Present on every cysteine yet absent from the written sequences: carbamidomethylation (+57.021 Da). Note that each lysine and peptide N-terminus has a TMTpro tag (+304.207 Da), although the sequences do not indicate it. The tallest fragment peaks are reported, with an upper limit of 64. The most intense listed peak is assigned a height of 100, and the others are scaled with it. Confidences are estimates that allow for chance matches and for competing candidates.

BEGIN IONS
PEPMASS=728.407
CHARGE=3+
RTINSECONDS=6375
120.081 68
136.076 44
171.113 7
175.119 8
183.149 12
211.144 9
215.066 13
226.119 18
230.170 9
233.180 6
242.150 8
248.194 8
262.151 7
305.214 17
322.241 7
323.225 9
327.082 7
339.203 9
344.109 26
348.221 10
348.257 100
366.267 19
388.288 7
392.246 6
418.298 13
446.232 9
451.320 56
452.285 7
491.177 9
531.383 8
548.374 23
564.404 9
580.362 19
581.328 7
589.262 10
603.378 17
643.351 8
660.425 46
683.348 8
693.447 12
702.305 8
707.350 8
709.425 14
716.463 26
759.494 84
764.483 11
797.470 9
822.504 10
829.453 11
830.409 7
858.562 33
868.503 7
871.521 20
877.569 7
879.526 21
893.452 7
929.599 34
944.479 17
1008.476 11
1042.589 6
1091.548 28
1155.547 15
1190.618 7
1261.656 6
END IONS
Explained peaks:
y1 175.12
y2 262.15
y6 707.35
y8 893.45
y9 1008.48
y10 1155.55
b1 418.30
b2 531.38
b3 660.43
b4 759.49
b5 858.56
b6 929.60
y6-CH4SO 643.35
y8-CH4SO 829.45
y9-CH4SO 944.48
y10-CH4SO 1091.55
y11-CH4SO 1190.62
y12-CH4SO 1261.66
immonium F 120.08
cleaved tag 305.21
Matches: {"ILEVVAVFDSVQM[Oxidation]AVSR": "99%"}
PTMs: oxidation on M13; Elemental formula: C91[13C]7H164N22[15N]2O29S; Calculated monoisotopic mass: 2182.1992 Da; Share of listed intensity explained: 40%; Backbone bonds with an ion: 12 of 16; Neutral mass: 2182.199 Da

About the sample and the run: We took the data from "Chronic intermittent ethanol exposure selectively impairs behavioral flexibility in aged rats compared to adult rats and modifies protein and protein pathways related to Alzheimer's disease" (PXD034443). Species of origin: Rattus norvegicus. The sample: material: hippocampus; time: aged (70 weeks old at start); tmt mix: ethanol gavage and water gavage rats; fraction: 20. The proteins had been digested by trypsin. Instrument of acquisition: Q Exactive HF.